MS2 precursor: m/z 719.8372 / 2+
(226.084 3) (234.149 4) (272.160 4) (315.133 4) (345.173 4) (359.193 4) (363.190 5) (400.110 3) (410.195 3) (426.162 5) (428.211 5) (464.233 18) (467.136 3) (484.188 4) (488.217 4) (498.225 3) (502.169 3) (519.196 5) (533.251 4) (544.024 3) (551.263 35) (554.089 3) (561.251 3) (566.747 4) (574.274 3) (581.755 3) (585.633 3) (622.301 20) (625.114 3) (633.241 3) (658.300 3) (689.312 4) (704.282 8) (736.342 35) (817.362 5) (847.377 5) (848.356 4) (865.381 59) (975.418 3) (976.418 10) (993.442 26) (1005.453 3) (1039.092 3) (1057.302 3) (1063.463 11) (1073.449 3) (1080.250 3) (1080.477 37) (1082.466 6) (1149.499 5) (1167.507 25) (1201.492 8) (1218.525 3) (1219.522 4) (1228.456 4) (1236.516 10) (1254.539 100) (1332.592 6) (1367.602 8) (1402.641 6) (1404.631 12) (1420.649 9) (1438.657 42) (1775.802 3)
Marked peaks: 1254.539 -> y12; 865.381 -> y8; 1438.657 -> precursor; 1080.477 -> y10; 736.342 -> y7; 551.263 -> y5; 993.442 -> y9; 1167.507 -> y11; 622.301 -> y6; 464.233 -> y4; 1063.463 -> y10-NH3; 1236.516 -> y12-H2O; 976.418 -> y9-NH3; 1367.602 -> y13; 817.362 -> b8; 363.190 -> y3; 847.377 -> y8-H2O; 1149.499 -> y11-H2O; 428.211 -> b5-H2O; 848.356 -> y8-NH3; 272.160 -> b3; 359.193 -> b4; 533.251 -> y5-H2O; 488.217 -> y9-H2O(2+); 345.173 -> y3-H2O; 975.418 -> b10; 574.274 -> b6
Potential peptides:
- AISSSQENASTESK (99%)
Modifications: none | Formula: C56H95N17O27 | Matched intensity: 76% | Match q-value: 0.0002 | Source protein: Multidrug resistance protein MdtE (mdtE, Q8X4L0) | Residues: 371-384 | Species: Escherichia coli

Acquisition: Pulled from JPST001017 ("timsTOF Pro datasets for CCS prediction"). Species of origin: Escherichia coli. Tryptic digest of E. coli proteins, SCX StageTip fractionation, LC-MS/MS on timsTOF Pro with trapped ion mobility. Recorded for this sample: run type: fraction series; extract: tryptic digest, SCX StageTip fractionation; fraction: SCX fraction 2. The peptides result from digestion with trypsin. Spectra were acquired on timsTOF Pro.